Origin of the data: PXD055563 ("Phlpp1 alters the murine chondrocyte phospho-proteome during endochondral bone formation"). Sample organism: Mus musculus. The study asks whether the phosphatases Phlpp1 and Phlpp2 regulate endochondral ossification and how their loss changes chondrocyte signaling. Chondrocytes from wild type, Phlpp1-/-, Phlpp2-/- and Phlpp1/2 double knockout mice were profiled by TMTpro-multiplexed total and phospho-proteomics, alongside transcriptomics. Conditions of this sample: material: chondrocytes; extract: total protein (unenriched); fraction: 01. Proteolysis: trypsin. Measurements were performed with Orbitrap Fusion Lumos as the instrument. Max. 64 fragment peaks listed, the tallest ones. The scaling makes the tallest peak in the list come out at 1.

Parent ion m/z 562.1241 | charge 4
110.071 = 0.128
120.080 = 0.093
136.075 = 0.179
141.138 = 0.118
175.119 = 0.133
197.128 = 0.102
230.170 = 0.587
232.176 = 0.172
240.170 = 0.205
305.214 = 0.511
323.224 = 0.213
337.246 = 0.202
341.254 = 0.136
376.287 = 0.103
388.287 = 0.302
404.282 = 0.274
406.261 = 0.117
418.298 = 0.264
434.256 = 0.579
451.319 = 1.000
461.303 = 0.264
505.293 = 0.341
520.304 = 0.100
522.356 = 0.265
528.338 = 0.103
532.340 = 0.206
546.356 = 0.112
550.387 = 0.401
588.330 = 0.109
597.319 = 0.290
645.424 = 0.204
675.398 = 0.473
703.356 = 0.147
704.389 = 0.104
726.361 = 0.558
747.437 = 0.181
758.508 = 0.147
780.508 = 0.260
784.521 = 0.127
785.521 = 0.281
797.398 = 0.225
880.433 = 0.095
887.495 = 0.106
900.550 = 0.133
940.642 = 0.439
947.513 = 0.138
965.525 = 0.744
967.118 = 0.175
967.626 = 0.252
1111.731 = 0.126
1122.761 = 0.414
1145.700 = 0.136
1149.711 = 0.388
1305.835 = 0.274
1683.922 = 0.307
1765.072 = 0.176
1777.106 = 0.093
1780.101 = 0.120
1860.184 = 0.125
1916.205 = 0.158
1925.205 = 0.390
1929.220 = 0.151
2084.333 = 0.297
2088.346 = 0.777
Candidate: [TMTpro]-VQLIK[TMTpro]N[Deamidated]GK[TMTpro]K[TMTpro] (confident, 99%)
Molecular formula: C78[13C]28H185N17[15N]8O25 | Theoretical neutral mass: 2244.4676 Da | Backbone bonds with an ion: 7 of 8 | Protein: Small ribosomal subunit protein uS12 (Rps23, P62267) | Protein's organism: Mus musculus | Precursor neutral mass: 2244.467 Da | Order not shown by the fragments: G7-K8
Fragment matches:
  451.319 y1+
  940.642 y3+
  528.338 y4++
  461.303 y8++++
  404.282 b1+
  532.340 b2+
  645.424 b3+
  758.508 b4+
  1305.835 b6+
  376.287 a1+
  305.214 cleaved tag